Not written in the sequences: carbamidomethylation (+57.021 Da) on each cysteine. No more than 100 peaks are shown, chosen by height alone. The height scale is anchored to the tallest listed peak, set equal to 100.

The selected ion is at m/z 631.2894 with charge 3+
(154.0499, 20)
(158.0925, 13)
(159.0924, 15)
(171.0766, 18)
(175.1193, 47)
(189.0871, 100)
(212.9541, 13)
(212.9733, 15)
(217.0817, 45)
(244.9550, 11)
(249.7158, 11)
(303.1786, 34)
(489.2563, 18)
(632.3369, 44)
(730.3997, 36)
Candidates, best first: {"SEETNDRTNDGALWGAR": "fairly confident"}
Molecular formula: C76H118N26O31
Precursor mass error: +0.4 ppm
Intensity explained: 70%
Bond coverage: 5 of 16
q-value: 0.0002
Measured neutral mass: 1890.846 Da
Order taken from the database: S1-E2, E3-D10, G11-L13, G15-A16
Labelled peaks:
ion	m/z
a2	189.0871
y1	175.1193
b2	217.0817
y7	730.3997
y3	303.1786
y4	489.2563
imm(W)	159.0924
y1-17	158.0925

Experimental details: The sample was obtained from Microbacterium sp. LEw-1055. The sample: strain: Viu22. The sample was digested using trypsin. Acquired on Q Exactive HF.